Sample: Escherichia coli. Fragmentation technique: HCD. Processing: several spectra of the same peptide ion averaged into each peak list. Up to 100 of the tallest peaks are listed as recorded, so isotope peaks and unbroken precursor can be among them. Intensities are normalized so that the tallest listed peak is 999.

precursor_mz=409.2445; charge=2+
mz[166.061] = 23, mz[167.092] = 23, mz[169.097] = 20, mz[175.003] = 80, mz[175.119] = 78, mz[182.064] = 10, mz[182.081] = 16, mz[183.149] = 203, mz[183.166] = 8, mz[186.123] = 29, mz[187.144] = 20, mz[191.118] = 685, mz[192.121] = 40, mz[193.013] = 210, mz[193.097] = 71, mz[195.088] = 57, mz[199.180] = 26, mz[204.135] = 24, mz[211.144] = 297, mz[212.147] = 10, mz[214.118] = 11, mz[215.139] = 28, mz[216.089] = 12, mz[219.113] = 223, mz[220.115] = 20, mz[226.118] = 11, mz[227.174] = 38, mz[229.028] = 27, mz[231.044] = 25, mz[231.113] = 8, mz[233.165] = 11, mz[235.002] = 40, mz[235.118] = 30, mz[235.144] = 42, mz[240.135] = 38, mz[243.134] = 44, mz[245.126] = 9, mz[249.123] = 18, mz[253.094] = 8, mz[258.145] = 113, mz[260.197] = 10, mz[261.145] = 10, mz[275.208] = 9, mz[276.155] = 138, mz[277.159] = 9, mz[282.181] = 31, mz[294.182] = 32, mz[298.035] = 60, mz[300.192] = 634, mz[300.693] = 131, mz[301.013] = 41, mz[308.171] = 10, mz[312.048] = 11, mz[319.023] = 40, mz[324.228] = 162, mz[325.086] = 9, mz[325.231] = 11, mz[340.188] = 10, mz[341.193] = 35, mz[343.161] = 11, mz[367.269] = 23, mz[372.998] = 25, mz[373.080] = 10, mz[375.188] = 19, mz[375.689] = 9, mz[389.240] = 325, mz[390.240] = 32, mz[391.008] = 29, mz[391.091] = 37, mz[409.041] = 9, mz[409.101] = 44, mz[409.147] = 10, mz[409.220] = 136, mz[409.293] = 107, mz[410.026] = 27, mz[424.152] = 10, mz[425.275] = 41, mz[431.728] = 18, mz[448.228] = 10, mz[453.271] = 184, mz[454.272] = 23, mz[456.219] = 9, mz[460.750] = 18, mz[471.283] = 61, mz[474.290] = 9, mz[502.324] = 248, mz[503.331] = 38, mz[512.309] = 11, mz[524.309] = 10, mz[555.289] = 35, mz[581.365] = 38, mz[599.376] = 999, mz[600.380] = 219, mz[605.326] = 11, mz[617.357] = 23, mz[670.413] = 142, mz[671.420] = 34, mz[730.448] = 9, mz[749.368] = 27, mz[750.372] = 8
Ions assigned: 169.097 int. AP, 183.149 int. PL-CO, 191.118 a2, 192.121 a2 isotope, 199.180 int. LL-CO, 211.144 int. PL, 212.147 int. PL isotope, 215.139 int. LE-CO, 219.113 b2, 220.115 b2 isotope, 227.174 int. LL, 243.134 int. LE, 258.145 y2-H2O, 276.155 y2, 277.159 y2 isotope, 282.181 int. APL, 300.192 y5²⁺, 300.693 y5²⁺ isotope, 324.228 int. PLL, 325.231 int. PLL isotope, 389.240 y3, 390.240 y3 isotope, 453.271 int. PLLE, 454.272 int. PLLE isotope, 502.324 y4, 503.331 y4 isotope, 581.365 y5-H2O, 599.376 y5, 600.380 y5 isotope, 670.413 y6, 671.420 y6 isotope
Possible sequences:
1) FAPLLEK (0.99)
Modifications: none; Chemical formula: C40H64N8O10; Calculated monoisotopic mass: 816.4745 Da; Intensity explained: 72%; Bond coverage: 5 of 6; Protein: Large ribosomal subunit protein uL2 (rplB, P60422); Residues: 30-36; Organism: Escherichia coli